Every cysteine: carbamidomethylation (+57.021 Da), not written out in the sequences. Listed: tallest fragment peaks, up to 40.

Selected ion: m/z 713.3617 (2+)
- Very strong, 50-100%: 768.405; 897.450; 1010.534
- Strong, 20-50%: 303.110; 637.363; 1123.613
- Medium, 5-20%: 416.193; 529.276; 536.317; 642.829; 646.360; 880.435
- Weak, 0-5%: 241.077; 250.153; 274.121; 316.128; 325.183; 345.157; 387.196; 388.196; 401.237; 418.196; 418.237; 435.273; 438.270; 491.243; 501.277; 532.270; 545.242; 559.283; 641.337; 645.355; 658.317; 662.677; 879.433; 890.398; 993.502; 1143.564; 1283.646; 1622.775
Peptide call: AACLLEMTTFLR (almost certain)
Modified residues: only the fixed ones
Elemental formula: C62H104N16O18S2
Calculated mass: 1424.7156 Da
Precursor mass error: -4.7 ppm
Bonds covered: 8 of 11
Protein's organism: Mus musculus
Precursor neutral mass: 1424.709 Da
Order not shown by the fragments: F10-R12
Ions assigned: 435.273 y3, 536.317 y4, 637.363 y5, 768.405 y6, 897.450 y7, 1010.534 y8, 1123.613 y9, 1283.646 y10, 303.110 b3, 416.193 b4, 529.276 b5, 658.317 b6, 890.398 b8, 418.237 y3-NH3, 879.433 y7-H2O, 880.435 y7-NH3, 993.502 y8-NH3, 274.121 internal CL, 345.157 internal ACL

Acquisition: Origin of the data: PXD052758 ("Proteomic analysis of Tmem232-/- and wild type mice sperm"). Sample source (organism): Mus musculus. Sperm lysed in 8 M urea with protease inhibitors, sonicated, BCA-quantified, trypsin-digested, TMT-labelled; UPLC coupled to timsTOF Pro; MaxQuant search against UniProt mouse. The sample: material: sperm from caudal epididymis; time: 8 weeks old; multiplexed genotypes: Tmem232 knockout and wild type. The proteins had been digested by trypsin. Recorded on timsTOF Pro. Fragments with a clear isotope pattern were recalculated as singly charged ions.